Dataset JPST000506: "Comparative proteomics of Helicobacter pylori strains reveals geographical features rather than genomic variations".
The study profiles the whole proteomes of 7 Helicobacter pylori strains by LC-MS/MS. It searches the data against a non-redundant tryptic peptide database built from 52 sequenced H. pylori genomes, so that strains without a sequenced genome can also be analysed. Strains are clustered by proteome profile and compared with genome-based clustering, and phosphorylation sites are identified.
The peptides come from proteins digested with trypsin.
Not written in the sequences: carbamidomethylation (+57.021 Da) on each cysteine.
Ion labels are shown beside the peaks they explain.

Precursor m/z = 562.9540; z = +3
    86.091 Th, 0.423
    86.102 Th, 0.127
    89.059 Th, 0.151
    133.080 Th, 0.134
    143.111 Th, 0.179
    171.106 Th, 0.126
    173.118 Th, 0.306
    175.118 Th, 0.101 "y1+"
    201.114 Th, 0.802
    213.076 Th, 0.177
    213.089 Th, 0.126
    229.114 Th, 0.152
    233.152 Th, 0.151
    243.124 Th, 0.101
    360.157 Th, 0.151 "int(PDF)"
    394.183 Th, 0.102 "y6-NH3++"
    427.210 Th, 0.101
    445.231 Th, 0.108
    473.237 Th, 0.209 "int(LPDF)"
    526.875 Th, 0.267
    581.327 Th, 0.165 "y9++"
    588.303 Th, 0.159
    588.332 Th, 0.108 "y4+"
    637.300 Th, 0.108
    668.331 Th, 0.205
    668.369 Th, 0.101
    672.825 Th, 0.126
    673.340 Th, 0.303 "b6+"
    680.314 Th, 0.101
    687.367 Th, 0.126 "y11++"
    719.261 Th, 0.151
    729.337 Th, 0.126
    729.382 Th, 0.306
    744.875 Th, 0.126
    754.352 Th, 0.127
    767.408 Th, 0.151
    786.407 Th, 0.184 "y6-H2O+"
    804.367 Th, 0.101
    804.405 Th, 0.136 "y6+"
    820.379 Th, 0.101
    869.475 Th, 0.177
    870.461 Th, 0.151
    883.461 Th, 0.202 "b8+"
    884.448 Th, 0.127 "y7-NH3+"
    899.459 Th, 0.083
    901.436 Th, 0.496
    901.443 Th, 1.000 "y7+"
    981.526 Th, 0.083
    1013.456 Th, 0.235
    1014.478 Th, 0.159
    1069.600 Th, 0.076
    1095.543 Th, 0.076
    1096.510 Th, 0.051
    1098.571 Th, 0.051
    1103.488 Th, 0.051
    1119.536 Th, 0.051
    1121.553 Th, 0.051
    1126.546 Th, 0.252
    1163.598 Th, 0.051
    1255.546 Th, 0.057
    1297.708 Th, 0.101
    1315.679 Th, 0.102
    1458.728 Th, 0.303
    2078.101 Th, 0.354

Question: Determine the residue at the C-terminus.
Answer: Arginine (R).

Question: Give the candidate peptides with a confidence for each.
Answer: SILPDFIPTDLWNR
Conf.: near certain, 99%

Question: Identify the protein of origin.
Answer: Bifunctional DNA-directed RNA polymerase subunit beta-beta' (rpoBC, O25806, Helicobacter pylori), residues 1957 to 1970.